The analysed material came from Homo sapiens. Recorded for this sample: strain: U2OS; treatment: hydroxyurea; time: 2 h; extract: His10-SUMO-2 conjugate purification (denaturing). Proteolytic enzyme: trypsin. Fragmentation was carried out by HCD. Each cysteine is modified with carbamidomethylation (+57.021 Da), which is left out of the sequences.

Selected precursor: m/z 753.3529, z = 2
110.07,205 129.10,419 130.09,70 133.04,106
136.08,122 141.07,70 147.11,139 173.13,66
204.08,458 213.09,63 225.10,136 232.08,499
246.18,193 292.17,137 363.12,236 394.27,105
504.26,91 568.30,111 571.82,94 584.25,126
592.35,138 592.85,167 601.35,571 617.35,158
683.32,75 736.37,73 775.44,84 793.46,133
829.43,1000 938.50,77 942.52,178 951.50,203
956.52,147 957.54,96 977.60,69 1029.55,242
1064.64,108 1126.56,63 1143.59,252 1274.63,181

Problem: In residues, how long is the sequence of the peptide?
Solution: 13 residues long.

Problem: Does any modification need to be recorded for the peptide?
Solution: No, there is none to report.

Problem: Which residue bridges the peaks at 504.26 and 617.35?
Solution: A residue mass of 113.08, that of leucine or isoleucine (L/I), matches the observed gap of 113.09.

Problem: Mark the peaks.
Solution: 147.11 = y1 +K; 246.18 = y2 +V; 504.26 = y4 +EE; 617.35 = y5 +I; 829.43 = y7 +PD; 942.52 = y8 +L; 1029.55 = y9 +S; 1143.59 = y10 +N; 1274.63 = y11 +M; 232.08 = b2 +CA; 363.12 = b3 +M; 129.10 = y1-H2O; 130.09 = y1-NH3; 1126.56 = y10-NH3; 133.04 = a1; 204.08 = a2; 213.09 = int PD; 584.25 = int PDIEE; 683.32 = int PDIEEV

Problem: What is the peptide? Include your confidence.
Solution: CAMNSLPDIEEVK
Chance of being right: 99%

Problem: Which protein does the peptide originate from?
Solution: Interferon regulatory factor 1 (IRF1, P10914), residues 83 to 95 (other genes whose proteins hold it: 1).